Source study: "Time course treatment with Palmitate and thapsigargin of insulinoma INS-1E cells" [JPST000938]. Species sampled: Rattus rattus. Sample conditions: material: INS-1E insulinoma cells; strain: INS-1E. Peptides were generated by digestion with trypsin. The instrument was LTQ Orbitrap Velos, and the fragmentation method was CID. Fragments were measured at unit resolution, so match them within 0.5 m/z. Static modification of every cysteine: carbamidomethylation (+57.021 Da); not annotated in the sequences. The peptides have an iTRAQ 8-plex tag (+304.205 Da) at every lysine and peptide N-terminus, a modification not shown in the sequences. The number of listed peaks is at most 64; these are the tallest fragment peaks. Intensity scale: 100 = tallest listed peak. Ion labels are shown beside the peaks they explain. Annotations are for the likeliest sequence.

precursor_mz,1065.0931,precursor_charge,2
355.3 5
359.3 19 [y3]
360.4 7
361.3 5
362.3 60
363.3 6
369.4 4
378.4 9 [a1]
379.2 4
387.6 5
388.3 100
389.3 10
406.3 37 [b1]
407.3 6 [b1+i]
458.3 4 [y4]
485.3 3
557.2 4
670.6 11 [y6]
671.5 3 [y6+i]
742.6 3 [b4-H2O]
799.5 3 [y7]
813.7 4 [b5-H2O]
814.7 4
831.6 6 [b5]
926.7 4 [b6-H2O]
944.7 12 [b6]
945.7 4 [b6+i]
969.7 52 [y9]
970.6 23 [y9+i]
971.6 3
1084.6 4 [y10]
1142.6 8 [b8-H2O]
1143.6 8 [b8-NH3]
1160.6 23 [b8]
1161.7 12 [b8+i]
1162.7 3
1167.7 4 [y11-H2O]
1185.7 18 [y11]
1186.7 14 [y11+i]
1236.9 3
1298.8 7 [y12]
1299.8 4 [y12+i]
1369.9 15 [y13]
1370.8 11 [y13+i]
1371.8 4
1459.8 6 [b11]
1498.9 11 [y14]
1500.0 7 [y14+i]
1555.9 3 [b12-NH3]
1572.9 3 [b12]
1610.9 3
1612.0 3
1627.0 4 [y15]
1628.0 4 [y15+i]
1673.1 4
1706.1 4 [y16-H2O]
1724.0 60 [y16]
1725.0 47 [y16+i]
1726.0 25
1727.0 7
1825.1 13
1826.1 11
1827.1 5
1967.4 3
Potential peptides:
#1 TPQEAITDGLEIVVSPR | 99%
Molecular formula: C86[13C]7H157N24[15N]O31
Mass error: +1.6 ppm
Matched intensity: 61%
Cleavages seen: 13 of 16
Protein: E3 ubiquitin-protein ligase RING2 (Rnf2, Q4KLY4)
Protein positions: 27-43
Precursor neutral mass: 2128.172 Da